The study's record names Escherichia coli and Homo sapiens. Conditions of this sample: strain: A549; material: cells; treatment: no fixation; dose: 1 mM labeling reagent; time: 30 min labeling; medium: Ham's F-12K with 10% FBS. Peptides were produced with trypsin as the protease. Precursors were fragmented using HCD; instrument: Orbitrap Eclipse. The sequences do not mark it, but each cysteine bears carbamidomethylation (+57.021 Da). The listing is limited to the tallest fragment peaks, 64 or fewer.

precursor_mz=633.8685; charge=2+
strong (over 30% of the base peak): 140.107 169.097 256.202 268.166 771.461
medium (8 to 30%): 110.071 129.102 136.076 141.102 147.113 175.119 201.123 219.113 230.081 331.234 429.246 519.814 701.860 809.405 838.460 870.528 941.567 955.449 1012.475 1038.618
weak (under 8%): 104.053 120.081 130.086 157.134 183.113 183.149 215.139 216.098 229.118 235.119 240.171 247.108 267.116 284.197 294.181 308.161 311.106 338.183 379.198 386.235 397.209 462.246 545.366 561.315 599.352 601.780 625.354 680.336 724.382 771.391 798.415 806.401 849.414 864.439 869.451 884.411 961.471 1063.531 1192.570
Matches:
  EVPAVPETLK[+56.0262]K (prob. 90%)
PTMs: propionylation on K10 | Elemental formula: C58H99N13O18 | Calculated mass: 1265.7231 Da | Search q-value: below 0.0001 | Protein: Large ribosomal subunit protein uL30 (RPL7, P18124) | Position in protein: 10-20 | Species: Homo sapiens | Stretches of unproven order: E1-V2, P6-E7, T8-L9
Annotation: y1 (147.113); y2 (331.234); y4 (545.366); y6 (771.461); y6 2+ (386.235); y7 (870.528); y8 (941.567); y9 (1038.618); y9 2+ (519.814); b2 (229.118); b4 (397.209); y1-H2O (129.102); y1-NH3 (130.086); b3-H2O (308.161); b4-H2O (379.198); a2 (201.123); prec-NH3 2+ (625.354); int. VPA (268.166)